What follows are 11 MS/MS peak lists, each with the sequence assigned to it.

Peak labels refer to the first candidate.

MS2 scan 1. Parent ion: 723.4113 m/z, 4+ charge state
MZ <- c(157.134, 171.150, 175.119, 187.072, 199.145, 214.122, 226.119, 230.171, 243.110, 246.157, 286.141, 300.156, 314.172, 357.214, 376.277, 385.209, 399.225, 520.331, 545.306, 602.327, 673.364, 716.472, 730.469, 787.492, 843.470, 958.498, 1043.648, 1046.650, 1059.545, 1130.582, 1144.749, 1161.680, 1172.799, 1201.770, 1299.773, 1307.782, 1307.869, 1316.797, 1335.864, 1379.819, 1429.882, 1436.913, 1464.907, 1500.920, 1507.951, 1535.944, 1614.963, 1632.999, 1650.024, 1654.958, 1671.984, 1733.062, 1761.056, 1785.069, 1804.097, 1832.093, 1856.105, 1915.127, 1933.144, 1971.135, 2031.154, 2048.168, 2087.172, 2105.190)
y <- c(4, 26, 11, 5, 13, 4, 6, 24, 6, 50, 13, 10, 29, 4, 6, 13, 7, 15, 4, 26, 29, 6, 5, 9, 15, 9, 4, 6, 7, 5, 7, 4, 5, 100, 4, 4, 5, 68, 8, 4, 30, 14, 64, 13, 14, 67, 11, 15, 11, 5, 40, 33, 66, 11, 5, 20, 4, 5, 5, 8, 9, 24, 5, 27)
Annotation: y1 = 175.119, y2 = 246.157, y5 = 545.306, y6 = 602.327, y7 = 673.364, y9 = 843.470, y10 = 958.498, y11 = 1059.545, y12 = 1130.582, b2 = 716.472, b4 = 1172.799, b5 = 1335.864, b6 = 1464.907, b7 = 1535.944, b8 = 1632.999, b9 = 1761.056, b10 = 1832.093, b11 = 1933.144, b12 = 2048.168, b13 = 2105.190, b11-H2O = 1915.127, b12-NH3 = 2031.154, b13-H2O = 2087.172, a5 = 1307.869, a6 = 1436.913, a7 = 1507.951, a9 = 1733.062, a10 = 1804.097, internal-DA = 187.072, internal-PQ = 226.119, internal-DGL = 286.141, internal-ALD = 300.156, intact tag = 230.171
Top hit: (+229.16)-K(+229.16)EVK(+229.16)YEAPQATDGLAGALDAR
Conf.: near certain
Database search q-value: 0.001
Order not shown by the fragments: K1-E2, V3-K4, A17-D19

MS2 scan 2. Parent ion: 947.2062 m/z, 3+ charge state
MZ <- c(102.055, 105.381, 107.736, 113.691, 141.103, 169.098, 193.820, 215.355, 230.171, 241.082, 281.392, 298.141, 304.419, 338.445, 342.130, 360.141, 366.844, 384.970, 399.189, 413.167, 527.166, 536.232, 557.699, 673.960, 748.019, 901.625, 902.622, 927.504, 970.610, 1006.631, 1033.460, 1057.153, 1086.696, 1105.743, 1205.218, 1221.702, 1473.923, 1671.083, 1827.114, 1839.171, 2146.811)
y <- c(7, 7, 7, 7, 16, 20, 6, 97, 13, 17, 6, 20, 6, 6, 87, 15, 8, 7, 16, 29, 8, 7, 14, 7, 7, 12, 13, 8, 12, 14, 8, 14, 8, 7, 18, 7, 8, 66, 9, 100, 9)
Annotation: y4 = 901.625, y9 = 1671.083, y11 = 1839.171, y12 2+ = 970.610, y17 2+ = 1205.218, b3 = 360.141, b2-H2O = 241.082, b3-H2O = 342.130, b4-H2O = 413.167, a1 = 102.055, internal-AP-CO = 141.103, internal-AP = 169.098, internal-PAE = 298.141, internal-ETAP = 399.189, intact tag = 230.171, y4 iso1 = 902.622
Top hit: (+42.01)-SETAPAETATPAPVEK(+229.16)SPAK(+229.16)K(+229.16)
Conf.: very likely
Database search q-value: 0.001
Order not shown by the fragments: S1-T3, P5-A9, P11-A12, P13-S17, P18-K21

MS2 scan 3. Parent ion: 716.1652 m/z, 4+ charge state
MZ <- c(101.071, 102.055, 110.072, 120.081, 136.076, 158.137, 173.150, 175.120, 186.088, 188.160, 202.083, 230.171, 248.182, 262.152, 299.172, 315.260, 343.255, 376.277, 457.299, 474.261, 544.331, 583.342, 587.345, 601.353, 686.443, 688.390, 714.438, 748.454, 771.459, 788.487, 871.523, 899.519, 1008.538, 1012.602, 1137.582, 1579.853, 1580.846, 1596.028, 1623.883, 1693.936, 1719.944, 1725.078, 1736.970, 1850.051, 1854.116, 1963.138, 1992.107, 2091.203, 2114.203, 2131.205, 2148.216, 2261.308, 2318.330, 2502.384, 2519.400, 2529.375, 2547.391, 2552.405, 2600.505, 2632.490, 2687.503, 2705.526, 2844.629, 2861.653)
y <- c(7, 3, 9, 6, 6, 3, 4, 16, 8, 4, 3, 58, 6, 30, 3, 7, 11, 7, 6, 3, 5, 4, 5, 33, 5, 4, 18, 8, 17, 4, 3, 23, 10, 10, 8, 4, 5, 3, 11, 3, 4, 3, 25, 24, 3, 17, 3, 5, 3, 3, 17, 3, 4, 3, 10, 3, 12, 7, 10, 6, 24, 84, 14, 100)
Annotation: y1 = 175.120, y2 = 262.152, y4 = 748.454, y6 = 1008.538, y7 = 1137.582, y9 = 1623.883, y10 = 1736.970, y11 = 1850.051, y12 = 1963.138, y13 = 2091.203, y14 = 2148.216, y15 = 2261.308, y16 = 2318.330, y18 = 2519.400, b1 = 343.255, b2 = 457.299, b3 = 544.331, b4 = 601.353, b5 = 714.438, b6 = 771.459, b7 = 899.519, b8 = 1012.602, b11 = 1596.028, b12 = 1725.078, b13 = 1854.116, b15 = 2114.203, b17 = 2600.505, y10-NH3 = 1719.944, y14-NH3 = 2131.205, y18-NH3 = 2502.384, b4-H2O = 583.342, a1 = 315.260, a5 = 686.443, a7 = 871.523, precursor = 2861.653, internal-GQ = 186.088, internal-NS = 202.083, internal-LGQ = 299.172, immonium Q = 101.071, immonium E = 102.055, intact tag = 230.171
Top hit: (+229.16)-LNSGLGQLILK(+229.16)EEMEK(+229.16)ESR
Conf.: near certain
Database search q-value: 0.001
Order not shown by the fragments: M14-E15, K16-E17

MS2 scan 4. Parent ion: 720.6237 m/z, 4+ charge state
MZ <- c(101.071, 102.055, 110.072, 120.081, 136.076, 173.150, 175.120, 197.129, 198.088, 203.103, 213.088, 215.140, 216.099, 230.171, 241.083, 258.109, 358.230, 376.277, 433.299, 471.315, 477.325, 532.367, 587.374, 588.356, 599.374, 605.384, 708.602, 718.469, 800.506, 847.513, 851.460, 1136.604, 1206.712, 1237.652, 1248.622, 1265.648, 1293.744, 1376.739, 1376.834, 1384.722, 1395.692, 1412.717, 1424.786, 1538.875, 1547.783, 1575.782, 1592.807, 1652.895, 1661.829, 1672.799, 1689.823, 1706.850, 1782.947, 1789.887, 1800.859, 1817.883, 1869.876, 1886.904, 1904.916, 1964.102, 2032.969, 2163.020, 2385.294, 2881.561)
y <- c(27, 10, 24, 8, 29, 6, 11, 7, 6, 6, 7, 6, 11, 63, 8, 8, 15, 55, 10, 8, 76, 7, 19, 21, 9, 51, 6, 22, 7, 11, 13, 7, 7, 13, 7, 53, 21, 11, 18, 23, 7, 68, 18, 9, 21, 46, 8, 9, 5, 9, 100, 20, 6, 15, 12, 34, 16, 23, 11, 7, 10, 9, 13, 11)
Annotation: y1 = 376.277, y2 = 477.325, y3 = 605.384, y4 = 718.469, y5 = 847.513, b1 = 358.230, b2 = 471.315, b3 = 599.374, b5 = 851.460, b7 = 1136.604, b8 = 1265.648, b9 = 1412.717, b10 = 1575.782, b11 = 1689.823, b12 = 1817.883, b13 = 1904.916, b14 = 2032.969, y3-H2O = 587.374, y3-NH3 = 588.356, b8-NH3 = 1248.622, b9-NH3 = 1395.692, b11-NH3 = 1672.799, b12-NH3 = 1800.859, b13-H2O = 1886.904, a8 = 1237.652, a9 = 1384.722, a10 = 1547.783, a11 = 1661.829, a12 = 1789.887, internal-QS-H2O = 198.088, internal-QS = 216.099, internal-QE = 258.109, immonium Q = 101.071, immonium E = 102.055, immonium H = 110.072, immonium F = 120.081, immonium Y = 136.076, intact tag = 230.171
Top hit: (+229.16)-QLQHDREEFYNQSQELQTK(+229.16)
Conf.: near certain
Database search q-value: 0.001
Order not shown by the fragments: H4-D5, R6-E7

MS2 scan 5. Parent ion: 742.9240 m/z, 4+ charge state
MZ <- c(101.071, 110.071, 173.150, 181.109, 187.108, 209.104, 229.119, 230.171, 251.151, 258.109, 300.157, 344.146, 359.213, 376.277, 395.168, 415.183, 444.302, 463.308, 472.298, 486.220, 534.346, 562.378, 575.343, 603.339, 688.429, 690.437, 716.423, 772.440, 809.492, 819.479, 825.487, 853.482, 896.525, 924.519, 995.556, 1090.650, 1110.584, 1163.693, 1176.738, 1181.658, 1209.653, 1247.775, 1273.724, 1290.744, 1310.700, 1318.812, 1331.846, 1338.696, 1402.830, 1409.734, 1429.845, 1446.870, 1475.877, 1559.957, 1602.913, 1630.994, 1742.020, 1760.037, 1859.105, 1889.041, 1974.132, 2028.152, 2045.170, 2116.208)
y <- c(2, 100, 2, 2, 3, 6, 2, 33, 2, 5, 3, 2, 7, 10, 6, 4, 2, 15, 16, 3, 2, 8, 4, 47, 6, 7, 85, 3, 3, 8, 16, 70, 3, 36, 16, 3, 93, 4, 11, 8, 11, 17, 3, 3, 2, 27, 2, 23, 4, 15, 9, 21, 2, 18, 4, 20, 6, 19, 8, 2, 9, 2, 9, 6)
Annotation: y1 = 376.277, y2 = 463.308, y3 = 562.378, y4 = 690.437, y5 = 819.479, y6 = 1176.738, y7 = 1247.775, y8 = 1318.812, y9 = 1446.870, y10 = 1559.957, y11 = 1630.994, y12 = 1760.037, y13 = 1859.105, y14 = 1974.132, y15 = 2045.170, y16 = 2116.208, b1 = 359.213, b2 = 472.298, b3 = 603.339, b4 = 716.423, b5 = 853.482, b6 = 924.519, b7 = 995.556, b8 = 1110.584, b9 = 1209.653, b10 = 1338.696, b11 = 1409.734, y9-NH3 = 1429.845, y12-H2O = 1742.020, y15-NH3 = 2028.152, a2 = 444.302, a3 = 575.343, a4 = 688.429, a5 = 825.487, a6 = 896.525, a9 = 1181.658, a10 = 1310.700, internal-HA-CO = 181.109, internal-VS = 187.108, internal-HA = 209.104, internal-VE = 229.119, internal-LH = 251.151, internal-EQ = 258.109, internal-VEA = 300.157, internal-DVE = 344.146, internal-HAAD = 395.168, internal-ADVE = 415.183, immonium Q = 101.071, immonium H = 110.071, intact tag = 230.171
Top hit: (+229.16)-ELMLHAADVEALQAAK(+229.16)EQVSK(+229.16)
Conf.: near certain
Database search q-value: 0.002
Order not shown by the fragments: none

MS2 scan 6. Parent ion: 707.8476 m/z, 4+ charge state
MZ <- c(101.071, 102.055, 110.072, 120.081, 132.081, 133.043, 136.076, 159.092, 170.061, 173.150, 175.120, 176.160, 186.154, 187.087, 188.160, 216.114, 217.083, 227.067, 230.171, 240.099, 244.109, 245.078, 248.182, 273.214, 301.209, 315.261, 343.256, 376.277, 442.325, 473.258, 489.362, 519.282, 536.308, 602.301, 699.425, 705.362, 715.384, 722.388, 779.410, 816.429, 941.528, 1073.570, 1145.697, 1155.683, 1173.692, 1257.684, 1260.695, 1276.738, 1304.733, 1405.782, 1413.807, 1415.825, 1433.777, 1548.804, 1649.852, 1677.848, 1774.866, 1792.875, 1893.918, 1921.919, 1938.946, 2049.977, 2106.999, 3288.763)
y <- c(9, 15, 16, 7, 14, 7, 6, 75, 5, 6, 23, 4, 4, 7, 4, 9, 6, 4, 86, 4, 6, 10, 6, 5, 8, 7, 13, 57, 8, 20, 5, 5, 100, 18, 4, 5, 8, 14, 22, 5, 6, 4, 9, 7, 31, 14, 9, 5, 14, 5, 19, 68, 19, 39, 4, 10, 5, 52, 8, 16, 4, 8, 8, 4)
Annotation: y1 = 376.277, y2 = 536.308, y3 = 722.388, y4 = 779.410, b1 = 301.209, b3 = 473.258, b4 = 602.301, b5 = 715.384, b6 = 816.429, b7 = 1173.692, b8 = 1304.733, b9 = 1433.777, b10 = 1548.804, b11 = 1677.848, b12 = 1792.875, b13 = 1921.919, b14 = 2049.977, b15 = 2106.999, y2-NH3 = 519.282, y3-NH3 = 705.362, b7-H2O = 1155.683, b12-H2O = 1774.866, a1 = 273.214, a7 = 1145.697, a8 = 1276.738, a9 = 1405.782, a11 = 1649.852, a13 = 1893.918, internal-GW-CO = 216.114, internal-DE-CO = 217.083, internal-DE-H2O = 227.067, internal-GW = 244.109, internal-DE = 245.078, immonium Q = 101.071, immonium E = 102.055, immonium C(cam) = 133.043, immonium W = 159.092, intact tag = 230.171
Top hit: (+229.16)-AGDELTK(+229.16)MEDEDEQGWC(+57.02)K(+229.16)
Conf.: near certain
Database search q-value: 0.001
Order not shown by the fragments: G2-D3

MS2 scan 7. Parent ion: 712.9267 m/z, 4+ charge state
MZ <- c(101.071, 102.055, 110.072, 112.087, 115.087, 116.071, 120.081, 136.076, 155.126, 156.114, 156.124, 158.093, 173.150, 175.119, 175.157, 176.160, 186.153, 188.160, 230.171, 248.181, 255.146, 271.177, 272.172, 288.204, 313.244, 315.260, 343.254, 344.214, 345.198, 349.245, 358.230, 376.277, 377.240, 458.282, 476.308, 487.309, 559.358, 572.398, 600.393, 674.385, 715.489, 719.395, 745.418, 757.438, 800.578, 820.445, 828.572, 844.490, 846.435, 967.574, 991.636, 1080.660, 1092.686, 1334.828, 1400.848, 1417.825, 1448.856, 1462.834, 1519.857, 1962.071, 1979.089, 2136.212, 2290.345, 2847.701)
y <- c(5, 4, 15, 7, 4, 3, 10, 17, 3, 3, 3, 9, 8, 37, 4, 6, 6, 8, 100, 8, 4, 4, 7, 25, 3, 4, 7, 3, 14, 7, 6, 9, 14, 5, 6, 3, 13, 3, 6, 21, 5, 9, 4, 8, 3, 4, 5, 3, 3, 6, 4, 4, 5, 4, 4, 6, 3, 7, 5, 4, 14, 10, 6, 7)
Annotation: y1 = 175.119, y5 = 559.358, y6 = 674.385, y7 = 745.418, y8 = 844.490, y11 = 1400.848, b1 = 358.230, b2 = 715.489, b3 = 828.572, b4 = 991.636, b5 = 1092.686, b8 = 1448.856, b14 = 2290.345, y1-NH3 = 158.093, y5-H2O 2+ = 271.177, b2-H2O 2+ = 349.245, a3 = 800.578, immonium Q = 101.071, immonium R-NH3 = 112.087, immonium Y = 136.076, intact tag = 230.171
Top hit: (+229.16)-QK(+229.16)LYTLQDK(+229.16)AQVADVVVSR
Conf.: near certain
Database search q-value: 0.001
Order not shown by the fragments: L6-D8, K9-Q11, V15-S18

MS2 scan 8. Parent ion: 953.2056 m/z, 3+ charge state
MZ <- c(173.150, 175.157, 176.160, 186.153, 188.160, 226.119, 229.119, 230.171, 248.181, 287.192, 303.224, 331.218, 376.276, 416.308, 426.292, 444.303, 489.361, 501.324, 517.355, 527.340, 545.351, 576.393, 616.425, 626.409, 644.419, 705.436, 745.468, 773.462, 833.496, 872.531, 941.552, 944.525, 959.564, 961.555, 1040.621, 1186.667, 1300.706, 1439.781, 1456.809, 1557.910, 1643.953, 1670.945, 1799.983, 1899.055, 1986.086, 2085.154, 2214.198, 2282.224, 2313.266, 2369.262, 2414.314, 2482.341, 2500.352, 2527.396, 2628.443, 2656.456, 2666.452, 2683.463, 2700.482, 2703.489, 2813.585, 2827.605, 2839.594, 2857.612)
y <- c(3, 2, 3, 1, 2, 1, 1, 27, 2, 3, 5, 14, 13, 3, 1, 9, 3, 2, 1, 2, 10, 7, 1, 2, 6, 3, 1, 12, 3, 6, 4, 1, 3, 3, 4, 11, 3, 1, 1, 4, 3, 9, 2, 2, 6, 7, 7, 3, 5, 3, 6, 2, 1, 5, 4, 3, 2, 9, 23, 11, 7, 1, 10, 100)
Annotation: y1 = 376.276, y2 = 489.361, y3 = 576.393, y4 = 705.436, y5 = 833.496, y6 = 961.555, y8 = 1186.667, y9 = 1300.706, y10 = 1456.809, y12 = 1670.945, y13 = 1799.983, y14 = 1899.055, y15 = 1986.086, y16 = 2085.154, y17 = 2214.198, y18 = 2313.266, y19 = 2414.314, y20 = 2527.396, b1 = 331.218, b2 = 444.303, b3 = 545.351, b4 = 644.419, b5 = 773.462, b6 = 872.531, b7 = 959.564, b12 = 1557.910, b18 = 2282.224, b19 = 2369.262, b20 = 2482.341, y6-NH3 = 944.525, y10-NH3 = 1439.781, b2-H2O = 426.292, b3-H2O = 527.340, b4-H2O = 626.409, b7-H2O = 941.552, b8-H2O = 1040.621, a1 = 303.224, a2 = 416.308, a3 = 517.355, a4 = 616.425, a5 = 745.468, precursor = 2857.612, internal-PQ = 226.119, internal-VE = 229.119, intact tag = 230.171
Top hit: (+229.16)-TLTVEVSVETIRNPQQQESLK(+229.16)
Conf.: near certain
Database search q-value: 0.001
Order not shown by the fragments: T10-I11, P14-Q15

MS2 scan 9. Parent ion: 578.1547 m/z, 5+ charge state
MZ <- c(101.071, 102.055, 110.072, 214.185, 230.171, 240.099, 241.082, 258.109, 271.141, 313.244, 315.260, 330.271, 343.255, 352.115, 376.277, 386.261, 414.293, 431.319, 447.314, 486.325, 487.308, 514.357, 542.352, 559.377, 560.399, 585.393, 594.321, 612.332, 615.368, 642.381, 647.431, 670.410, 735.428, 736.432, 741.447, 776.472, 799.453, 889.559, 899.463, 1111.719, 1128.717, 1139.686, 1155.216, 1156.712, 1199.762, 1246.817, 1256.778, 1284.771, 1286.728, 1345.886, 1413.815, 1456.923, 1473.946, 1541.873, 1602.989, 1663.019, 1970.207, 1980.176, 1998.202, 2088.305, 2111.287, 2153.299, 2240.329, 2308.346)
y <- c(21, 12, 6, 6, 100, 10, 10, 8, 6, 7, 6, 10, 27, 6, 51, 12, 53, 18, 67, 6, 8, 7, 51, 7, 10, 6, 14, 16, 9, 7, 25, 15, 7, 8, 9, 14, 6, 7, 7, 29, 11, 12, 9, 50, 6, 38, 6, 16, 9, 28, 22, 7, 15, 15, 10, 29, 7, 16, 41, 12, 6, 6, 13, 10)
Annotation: y1 = 376.277, y2 = 447.314, y3 = 560.399, y4 = 647.431, y5 = 776.472, y6 = 889.559, y7 = 1246.817, y8 = 1345.886, y9 = 1473.946, y10 = 1602.989, y12 = 2088.305, b1 = 343.255, b2 = 414.293, b3 = 542.352, b4 = 670.410, b5 = 799.453, b6 = 1156.712, b7 = 1284.771, b8 = 1413.815, b9 = 1541.873, b11 = 1998.202, b12 = 2111.287, b13 = 2240.329, y9-NH3 = 1456.923, b6-NH3 = 1139.686, b11-H2O = 1980.176, a1 = 315.260, a3 = 514.357, a6 = 1128.717, a7 = 1256.778, a11 = 1970.207, internal-QE-H2O = 240.099, internal-QE = 258.109, internal-K(+229.16)Q = 486.325, internal-EK(+229.16) = 487.308, internal-QVK(+229.16) = 585.393, internal-QEK(+229.16) = 615.368, immonium Q = 101.071, immonium E = 102.055, intact tag = 230.171
Top hit: (+229.16)-LAQQEK(+229.16)QEQVK(+229.16)IESLAK(+229.16)
Conf.: near certain
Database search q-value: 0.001
Order not shown by the fragments: none

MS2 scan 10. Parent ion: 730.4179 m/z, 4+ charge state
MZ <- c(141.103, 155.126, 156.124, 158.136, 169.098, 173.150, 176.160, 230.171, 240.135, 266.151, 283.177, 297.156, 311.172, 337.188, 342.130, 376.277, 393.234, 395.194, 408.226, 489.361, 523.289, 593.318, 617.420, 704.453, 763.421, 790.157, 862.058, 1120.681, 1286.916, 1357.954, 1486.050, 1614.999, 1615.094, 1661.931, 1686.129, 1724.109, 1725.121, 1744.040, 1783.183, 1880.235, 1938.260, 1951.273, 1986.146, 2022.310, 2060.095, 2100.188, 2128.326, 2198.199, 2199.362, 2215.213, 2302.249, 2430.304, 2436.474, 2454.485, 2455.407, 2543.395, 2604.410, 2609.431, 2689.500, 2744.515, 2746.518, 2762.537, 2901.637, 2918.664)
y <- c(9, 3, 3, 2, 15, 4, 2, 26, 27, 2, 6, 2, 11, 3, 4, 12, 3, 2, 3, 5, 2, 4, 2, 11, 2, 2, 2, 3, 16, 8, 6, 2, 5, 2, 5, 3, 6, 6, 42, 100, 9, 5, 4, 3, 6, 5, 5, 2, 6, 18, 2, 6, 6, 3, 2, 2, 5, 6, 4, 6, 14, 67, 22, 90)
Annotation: y1 = 376.277, y2 = 489.361, y3 = 617.420, y4 = 704.453, y10 = 1661.931, y15 = 2455.407, b1 = 393.234, b3 = 593.318, b5 = 763.421, b6 = 1120.681, b8 = 1614.999, b9 = 1744.040, b11 = 1986.146, b12 = 2100.188, b13 = 2215.213, b14 = 2302.249, b15 = 2430.304, b16 = 2543.395, b13-NH3 = 2198.199, precursor = 2918.664, intact tag = 230.171
Top hit: (+229.16)-YAEVAK(+229.16)HK(+229.16)EQNNDSQLK(+229.16)
Conf.: very likely
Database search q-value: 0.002
Order not shown by the fragments: V4-A5, Q10-N11

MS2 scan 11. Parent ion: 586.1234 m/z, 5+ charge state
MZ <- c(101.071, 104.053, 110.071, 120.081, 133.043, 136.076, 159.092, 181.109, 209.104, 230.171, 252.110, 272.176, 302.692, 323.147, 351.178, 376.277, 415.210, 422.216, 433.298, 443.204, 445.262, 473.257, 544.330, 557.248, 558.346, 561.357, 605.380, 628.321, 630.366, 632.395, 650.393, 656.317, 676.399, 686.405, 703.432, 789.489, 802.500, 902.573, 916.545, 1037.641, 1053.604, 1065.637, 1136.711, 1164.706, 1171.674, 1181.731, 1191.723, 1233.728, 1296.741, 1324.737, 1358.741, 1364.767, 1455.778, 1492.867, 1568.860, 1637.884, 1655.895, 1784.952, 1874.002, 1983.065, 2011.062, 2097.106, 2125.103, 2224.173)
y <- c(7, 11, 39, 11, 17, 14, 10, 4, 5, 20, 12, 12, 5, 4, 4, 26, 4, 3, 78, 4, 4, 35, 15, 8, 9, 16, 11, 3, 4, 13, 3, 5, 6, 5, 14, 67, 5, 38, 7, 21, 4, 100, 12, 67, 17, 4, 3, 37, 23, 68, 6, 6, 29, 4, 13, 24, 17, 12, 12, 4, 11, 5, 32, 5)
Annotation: y1 = 376.277, y2 = 433.298, y3 = 561.357, y4 = 632.395, y5 = 703.432, y6 = 802.500, y7 = 916.545, y8 = 1053.604, y11 = 1358.741, b3 = 789.489, b4 = 902.573, b5 = 1065.637, b6 = 1164.706, b7 = 1324.737, b8 = 1455.778, b9 = 1568.860, b10 = 1655.895, b12 = 1874.002, b13 = 2011.062, b14 = 2125.103, b15 = 2224.173, y3-NH3 = 544.330, y5-NH3 = 686.405, b10-H2O = 1637.884, b11-H2O = 1784.952, a5 = 1037.641, a6 = 1136.711, a7 = 1296.741, a13 = 1983.065, a14 = 2097.106, internal-AH-CO = 181.109, internal-AH = 209.104, internal-HN = 252.110, internal-AHN = 323.147, internal-HNV = 351.178, internal-AHNV = 422.216, internal-SFAH = 443.204, immonium Q = 101.071, immonium M = 104.053, immonium H = 110.071, immonium F = 120.081, immonium C(cam) = 133.043, immonium Y = 136.076, intact tag = 230.171
Top hit: (+229.16)-K(+229.16)SDIYVC(+57.02)MISFAHNVAAQGK(+229.16)
Conf.: near certain
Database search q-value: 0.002
Order not shown by the fragments: K1-D3, F11-A12

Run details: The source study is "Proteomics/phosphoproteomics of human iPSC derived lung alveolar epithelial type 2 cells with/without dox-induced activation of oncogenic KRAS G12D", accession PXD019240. Sample from Homo sapiens. The proteins had been digested by trypsin. Measured on Q Exactive HF-X. Fragment peaks have been charge-reduced to 1+ wherever their charge could be determined.